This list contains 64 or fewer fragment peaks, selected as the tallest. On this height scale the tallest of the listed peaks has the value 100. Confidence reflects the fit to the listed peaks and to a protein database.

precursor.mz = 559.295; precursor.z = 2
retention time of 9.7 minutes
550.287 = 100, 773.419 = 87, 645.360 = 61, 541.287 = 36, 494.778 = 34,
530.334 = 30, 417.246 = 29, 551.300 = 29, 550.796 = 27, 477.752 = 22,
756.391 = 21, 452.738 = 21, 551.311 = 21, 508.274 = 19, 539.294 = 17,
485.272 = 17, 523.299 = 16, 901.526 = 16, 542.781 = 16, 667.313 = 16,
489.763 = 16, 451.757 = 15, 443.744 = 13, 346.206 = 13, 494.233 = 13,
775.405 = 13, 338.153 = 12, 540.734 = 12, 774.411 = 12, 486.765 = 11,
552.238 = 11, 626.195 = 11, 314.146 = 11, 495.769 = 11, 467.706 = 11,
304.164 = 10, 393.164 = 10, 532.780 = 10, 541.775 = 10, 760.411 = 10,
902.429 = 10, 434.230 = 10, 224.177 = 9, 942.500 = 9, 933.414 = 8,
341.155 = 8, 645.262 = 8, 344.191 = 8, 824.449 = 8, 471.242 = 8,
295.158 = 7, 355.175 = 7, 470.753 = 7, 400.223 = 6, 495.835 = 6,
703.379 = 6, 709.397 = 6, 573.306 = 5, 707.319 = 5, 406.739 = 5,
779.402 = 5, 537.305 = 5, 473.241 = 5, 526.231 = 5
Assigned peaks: 304.16 y2+, 417.25 y3+, 530.33 y4+, 645.36 y5+, 773.42 y6+, 901.53 y7+, 494.78 y8++, 473.24 b4+, 400.22 y3-NH3+, 756.39 y6-NH3+, 550.29 precursor-H2O++, 550.80 precursor-NH3++, 485.27 int KQDL, 551.30 precursor-NH3++ M+1
Putative peptide: ESKQDLLER - 0.99
Calculated monoisotopic mass: 1116.5775 Da
Share of listed intensity explained: 46%
Cleavages seen: 7 of 8
Protein match: Haloacid dehalogenase like hydrolase domain containing 2 (HDHD2, A0AC11BEE0)
Residues: 51-59
Taxon: Ovis aries

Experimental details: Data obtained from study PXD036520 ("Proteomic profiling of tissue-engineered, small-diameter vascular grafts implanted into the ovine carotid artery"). The sample was obtained from Ovis aries. Proteomic profiling of biodegradable small-diameter tissue-engineered vascular grafts explanted from the sheep carotid artery after long-term implantation, to find molecular signatures of graft remodelling or failure. Grafts are compared with intact contralateral carotid arteries from the same animals. Enzyme used for proteolysis: trypsin. The measurements were made on timsTOF Pro.